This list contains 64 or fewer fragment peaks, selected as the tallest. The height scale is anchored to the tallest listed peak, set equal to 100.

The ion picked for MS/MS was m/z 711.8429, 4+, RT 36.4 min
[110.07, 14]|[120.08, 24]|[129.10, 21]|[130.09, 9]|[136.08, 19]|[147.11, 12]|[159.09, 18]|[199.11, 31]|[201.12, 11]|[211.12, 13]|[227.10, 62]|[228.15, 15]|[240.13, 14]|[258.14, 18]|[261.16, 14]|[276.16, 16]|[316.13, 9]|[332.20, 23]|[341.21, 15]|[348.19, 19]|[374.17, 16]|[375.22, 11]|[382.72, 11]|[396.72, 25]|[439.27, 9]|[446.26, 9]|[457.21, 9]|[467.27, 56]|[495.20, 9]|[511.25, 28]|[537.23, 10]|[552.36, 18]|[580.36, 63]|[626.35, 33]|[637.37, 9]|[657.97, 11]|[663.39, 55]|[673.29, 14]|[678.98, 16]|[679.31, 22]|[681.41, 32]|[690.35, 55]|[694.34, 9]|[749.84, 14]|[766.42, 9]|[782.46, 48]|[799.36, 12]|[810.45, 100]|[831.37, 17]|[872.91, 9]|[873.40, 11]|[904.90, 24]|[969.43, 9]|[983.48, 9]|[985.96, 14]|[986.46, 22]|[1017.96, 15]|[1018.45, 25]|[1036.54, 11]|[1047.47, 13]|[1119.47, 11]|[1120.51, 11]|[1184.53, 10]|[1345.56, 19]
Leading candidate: ARPAALTEPEFYWQHNQDPM(ox)AVEK, probability 99%
Molecular formula: C127H186N34O39S; Monoisotopic mass: 2843.3337 Da; Precursor mass error: +3.1 ppm; Backbone bonds with an ion: 16 of 23; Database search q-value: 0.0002; Neutral mass: 2843.342 Da; Stretches of unproven order: A1-R2, P3-A5, W13-Q14, N16-D18, P19-M20
Identified fragments: immonium H 110.07, immonium F 120.08, y1-H2O 129.10, y1-NH3 130.09, immonium Y 136.08, y1 147.11, immonium W 159.09, int EP-CO 199.11, b2-NH3 211.12, int EP 227.10, b2 228.15, int PAA 240.13, y2-H2O 258.14, y2 276.16, int PM(ox)A 316.13, b7-H2O 2+ 332.20, b7 2+ 341.21, int PEF 374.17, y3 375.22, b8-H2O 2+ 396.72, y4 446.26, b5 467.27, int PEFY 537.23, a6 552.36, b6 580.36, y6-CH4SO 626.35, b7-H2O 663.39, y16 3+ 678.98, y16 3+ 13C 679.31, b7 681.41, y6 690.35, y12 2+ 749.84, a8 782.46, b8 810.45, y13 2+ 831.37, y14-CH4SO 2+ 872.91, y14-CH4SO 2+ 13C 873.40, y14 2+ 904.90, y15 2+ 969.43, y9-CH4SO 983.48, y16-CH4SO 2+ 985.96, y16-CH4SO 2+ 13C 986.46, y16 2+ 1017.96, y16 2+ 13C 1018.45, b10 1036.54, y9 1047.47, y10 1184.53

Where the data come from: Proteolytic enzyme: trypsin. Spectra were recorded on Q Exactive using HCD fragmentation.